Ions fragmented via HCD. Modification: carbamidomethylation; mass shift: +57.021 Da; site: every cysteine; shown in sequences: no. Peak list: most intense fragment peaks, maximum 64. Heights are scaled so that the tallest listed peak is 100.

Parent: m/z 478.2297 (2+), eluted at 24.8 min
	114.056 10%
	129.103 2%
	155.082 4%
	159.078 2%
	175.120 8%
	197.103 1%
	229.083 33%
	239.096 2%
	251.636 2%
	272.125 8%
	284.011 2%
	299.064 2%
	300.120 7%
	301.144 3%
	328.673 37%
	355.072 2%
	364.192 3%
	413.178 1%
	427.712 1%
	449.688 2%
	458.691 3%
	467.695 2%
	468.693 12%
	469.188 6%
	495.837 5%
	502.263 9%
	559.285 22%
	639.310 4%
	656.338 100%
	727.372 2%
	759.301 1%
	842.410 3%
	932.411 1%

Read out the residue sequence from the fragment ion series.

The neutral mass calculated from the precursor m/z 478.2297 and charge 2+ is 954.445 Da.

We read the y series from the C-terminus, starting from water plus a proton (19.018):
y1 175.120: +156.102 = R
y 502.263: +327.143 = a gap of unknown composition
y 559.285: +57.022 = G
y 656.338: +97.053 = P
y 727.372: +71.034 = A
y 842.410: +115.038 = D
From the final y ion to the full peptide (MH+): 113.04 = A with the terminal +42.01

The b ions, taken from the N-terminus, build up from a proton (1.007):
b1 114.056: +113.049 = A with the terminal +42.01
b2 229.083: +115.027 = D
b3 300.120: +71.037 = A

From these steps alone: (ac)-ADAPG<327.143>R.

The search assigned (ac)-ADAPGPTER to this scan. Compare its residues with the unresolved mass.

Gap 327.143 -> PTE (327.143)
Peptide mass: 954.441 Da (calculated).

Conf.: firm, 99%
Fragment assignments: 656.338 is y6, 328.673 is y6^2+, 229.083 is b2, 559.285 is y5, 114.056 is b1, 502.263 is y4, 272.125 is a3, 175.120 is y1, 300.120 is b3, 639.310 is y6-17, 155.082 is int. PG, 364.192 is y7^2+, 842.410 is y8, 727.372 is y7, 251.636 is y4^2+